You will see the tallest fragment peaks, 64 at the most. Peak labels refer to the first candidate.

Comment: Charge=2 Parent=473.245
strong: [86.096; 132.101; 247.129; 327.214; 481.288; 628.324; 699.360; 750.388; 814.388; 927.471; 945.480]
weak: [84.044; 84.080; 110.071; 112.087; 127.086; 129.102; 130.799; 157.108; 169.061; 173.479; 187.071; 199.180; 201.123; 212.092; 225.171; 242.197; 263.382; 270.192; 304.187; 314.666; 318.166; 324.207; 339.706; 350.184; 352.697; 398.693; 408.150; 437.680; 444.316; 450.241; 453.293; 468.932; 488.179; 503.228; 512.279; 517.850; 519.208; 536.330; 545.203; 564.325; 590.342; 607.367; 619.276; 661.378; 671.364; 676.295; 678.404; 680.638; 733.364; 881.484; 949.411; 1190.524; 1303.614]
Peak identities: 132.10 y1; 247.13 y2; 318.17 y3; 619.28 y6; 676.30 y7; 270.19 b2; 327.21 b3; 481.29 b5; 628.32 b6; 314.67 b6^2; 699.36 b7; 350.18 b7^2; 814.39 b8; 564.33 b6-CH4SO; 750.39 b8-CH4SO; 398.69 b8-H2O^2; 242.20 a2; 453.29 a5; 671.36 a7; 945.48 precursor; 187.07 internal AD; 488.18 internal PGM(+15.99)AD; 86.10 L/I immonium; 112.09 R-NH3 immonium
Top hit: RLGPGM(+15.99)ADI
Certainty: 99%
Formula: C39H68N12O13S | Calculated mass: 944.4750 Da | Backbone bonds with an ion: 6 of 8 | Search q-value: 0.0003 | From protein: Prosaposin (PSAP, P07602) | Organism: Homo sapiens | Neutral mass: 944.475 Da

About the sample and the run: The biological source of the sample is Homo sapiens. Recorded for this sample: run type: fraction series; strain: SK-N-MC expressing HLA-A*02:01; material: cells; health: Ewing sarcoma; treatment: untreated; extract: HLA class I peptides (bb7.2 immunoprecipitation); fraction: 10. The peptides under study were measured in the absence of a protease digestion step. Measured on Orbitrap Fusion.